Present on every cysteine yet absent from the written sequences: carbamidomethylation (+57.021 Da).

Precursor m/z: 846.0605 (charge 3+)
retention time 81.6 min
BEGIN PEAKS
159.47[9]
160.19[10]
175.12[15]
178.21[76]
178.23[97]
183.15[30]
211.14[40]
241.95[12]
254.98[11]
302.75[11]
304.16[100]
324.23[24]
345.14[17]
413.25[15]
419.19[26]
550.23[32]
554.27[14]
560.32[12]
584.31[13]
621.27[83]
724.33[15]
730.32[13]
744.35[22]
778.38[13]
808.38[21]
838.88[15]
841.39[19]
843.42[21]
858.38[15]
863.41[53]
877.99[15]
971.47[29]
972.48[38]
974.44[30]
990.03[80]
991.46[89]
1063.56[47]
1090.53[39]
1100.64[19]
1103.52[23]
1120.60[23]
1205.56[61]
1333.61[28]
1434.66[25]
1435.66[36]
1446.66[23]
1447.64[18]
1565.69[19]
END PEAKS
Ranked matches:
* LPLMECVQMTQDVQK(gg)AMDER: 99%
PTMs: a diglycine remnant of ubiquitin on K15
Chemical formula: C103H174N30O36S4
Calculated monoisotopic mass: 2535.1590 Da
Backbone bonds with an ion: 17 of 19
From protein: ATP-dependent 6-phosphofructokinase, platelet type (PFKP, Q01813)
Neutral mass: 2535.160 Da
What each peak is: y2 304.16, y7 991.46, y5 621.27, y9 1205.56, y6 863.41, b2 211.14, y8 1090.53, y11 isotope 1435.66, y4 550.23, y7-17 974.44, a2 183.15, b8 971.47, y10 1333.61, y3 419.19, y11 1434.66, b3 324.23, b12 1446.66, b6 744.35, b7 843.42, y12 1565.69, int. TQD 345.14, y13-17^2+ 838.88, y1 175.12, b5 584.31, int. PLMECV 730.32

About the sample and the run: Sample: Homo sapiens. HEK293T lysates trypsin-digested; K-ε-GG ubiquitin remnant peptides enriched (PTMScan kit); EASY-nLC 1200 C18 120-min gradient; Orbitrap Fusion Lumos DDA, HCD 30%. Sample details: strain: HEK293T; material: cells; genotype: mysterin RING finger mutant (H4014N) overexpression; extract: K-ε-GG ubiquitin remnant peptide enrichment. Proteolysis was carried out with trypsin. The peptide ions were fragmented by HCD; the mass spectrometer was Orbitrap Fusion Lumos.